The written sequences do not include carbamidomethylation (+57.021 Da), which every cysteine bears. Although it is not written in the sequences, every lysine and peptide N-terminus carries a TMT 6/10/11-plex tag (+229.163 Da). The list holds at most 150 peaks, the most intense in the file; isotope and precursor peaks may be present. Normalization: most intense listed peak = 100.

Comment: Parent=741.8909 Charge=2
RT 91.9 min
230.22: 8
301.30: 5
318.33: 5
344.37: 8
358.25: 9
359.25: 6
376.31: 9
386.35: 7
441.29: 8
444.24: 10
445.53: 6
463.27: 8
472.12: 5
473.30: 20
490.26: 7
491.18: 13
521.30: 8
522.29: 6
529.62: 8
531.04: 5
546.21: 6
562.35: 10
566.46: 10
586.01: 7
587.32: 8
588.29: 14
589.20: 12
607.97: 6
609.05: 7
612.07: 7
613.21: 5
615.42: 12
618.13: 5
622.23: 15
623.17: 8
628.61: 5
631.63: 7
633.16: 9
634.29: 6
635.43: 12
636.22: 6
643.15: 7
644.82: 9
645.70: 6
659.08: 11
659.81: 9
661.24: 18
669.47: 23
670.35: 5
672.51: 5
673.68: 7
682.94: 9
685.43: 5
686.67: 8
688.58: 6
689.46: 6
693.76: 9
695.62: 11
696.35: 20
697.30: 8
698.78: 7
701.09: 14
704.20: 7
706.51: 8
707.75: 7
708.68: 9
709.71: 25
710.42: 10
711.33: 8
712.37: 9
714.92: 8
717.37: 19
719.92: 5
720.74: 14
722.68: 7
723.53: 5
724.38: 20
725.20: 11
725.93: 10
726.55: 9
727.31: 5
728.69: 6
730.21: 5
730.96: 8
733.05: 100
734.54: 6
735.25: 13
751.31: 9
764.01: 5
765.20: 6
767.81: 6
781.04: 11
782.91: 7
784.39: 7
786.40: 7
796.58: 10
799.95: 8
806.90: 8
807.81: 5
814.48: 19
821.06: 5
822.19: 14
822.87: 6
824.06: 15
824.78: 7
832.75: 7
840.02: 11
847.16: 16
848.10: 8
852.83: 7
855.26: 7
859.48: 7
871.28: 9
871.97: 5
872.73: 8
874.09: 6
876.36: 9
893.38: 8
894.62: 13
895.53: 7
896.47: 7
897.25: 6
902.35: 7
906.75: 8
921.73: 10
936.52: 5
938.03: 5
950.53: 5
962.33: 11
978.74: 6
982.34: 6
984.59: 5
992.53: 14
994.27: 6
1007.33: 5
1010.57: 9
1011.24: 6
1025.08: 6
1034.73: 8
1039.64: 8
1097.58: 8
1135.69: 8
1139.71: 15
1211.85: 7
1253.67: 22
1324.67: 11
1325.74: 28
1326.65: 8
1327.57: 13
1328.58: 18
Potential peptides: {"NFAVYCINPR": 0.99}
Modifications: only the fixed ones; Monoisotopic mass: 1481.7652 Da; Precursor mass error: +1.4 ppm; Taxon: Paratrimastix pyriformis; Observed mass: 1481.767 Da; Order not fixed by the main ion series: N1-F2, C6-I7, N8-R10
Peak assignments: 463.27: a2, 473.30: b2-H2O, 491.18: b2, 562.35: b3, 659.08: y5, 661.24: b4, 733.05: prec-H2O++, 822.19: y6, 992.53: y8, 1097.58: b7

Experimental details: The sample was obtained from Paratrimastix pyriformis. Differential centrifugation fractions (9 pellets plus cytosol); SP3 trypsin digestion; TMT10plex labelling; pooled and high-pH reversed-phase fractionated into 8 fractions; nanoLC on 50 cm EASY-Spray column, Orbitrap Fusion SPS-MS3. Proteins were digested with trypsin. How were the spectra acquired? On Orbitrap Fusion, using CID. Low-resolution MS/MS; allow 0.5 m/z on fragment masses.